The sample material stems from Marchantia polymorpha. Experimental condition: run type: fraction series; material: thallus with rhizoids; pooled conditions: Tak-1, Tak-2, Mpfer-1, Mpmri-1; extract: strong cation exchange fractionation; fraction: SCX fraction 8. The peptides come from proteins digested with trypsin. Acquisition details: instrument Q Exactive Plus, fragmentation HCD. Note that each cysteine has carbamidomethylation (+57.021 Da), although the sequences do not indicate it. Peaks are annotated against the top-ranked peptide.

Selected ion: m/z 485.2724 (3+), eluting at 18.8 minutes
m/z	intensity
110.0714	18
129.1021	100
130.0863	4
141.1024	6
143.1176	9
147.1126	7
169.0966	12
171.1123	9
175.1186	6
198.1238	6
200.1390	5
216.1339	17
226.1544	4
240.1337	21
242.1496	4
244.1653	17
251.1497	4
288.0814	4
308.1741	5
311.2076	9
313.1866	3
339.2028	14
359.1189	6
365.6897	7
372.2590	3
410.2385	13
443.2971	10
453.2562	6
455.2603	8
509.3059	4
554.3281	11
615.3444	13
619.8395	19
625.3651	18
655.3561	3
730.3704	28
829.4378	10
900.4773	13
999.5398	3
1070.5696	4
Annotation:
y1 +K	147.1126
y2 +P	244.1653
y3 +K	372.2590
y4 +A	443.2971
y6 +GD	615.3444
y6(2+)	308.1741
y7 +D	730.3704
y7(2+)	365.6897
y8 +V	829.4378
y9 +A	900.4773
y10 +V	999.5398
y13(2+) +PAA	619.8395
b2 +SK	216.1339
b3 +P	313.1866
b5 +AA	455.2603
b6 +V	554.3281
b7 +A	625.3651
y1-H2O	129.1021
y1-NH3	130.0863
y2-H2O	226.1544
b2-H2O	198.1238
int(PA-CO)	141.1024
int(AV-CO)	143.1176
int(PA)	169.0966
int(AV)	171.1123
int(AK)	200.1390
int(PAA)	240.1337
int(AAV)	242.1496
int(DGD)	288.0814
int(PAAV)	339.2028
int(DGDA)	359.1189
int(PAAVA)	410.2385
int(PAAVAV)	509.3059
Best hit: SKPAAVAVDGDAKPK, confident
Elemental formula: C63H108N18O21
Calculated mass: 1452.7936 Da
Mass error: +1.2 ppm
Share of listed intensity explained: 89%
Cleavages seen: 11 of 14
Organism: Marchantia polymorpha
Measured neutral mass: 1452.795 Da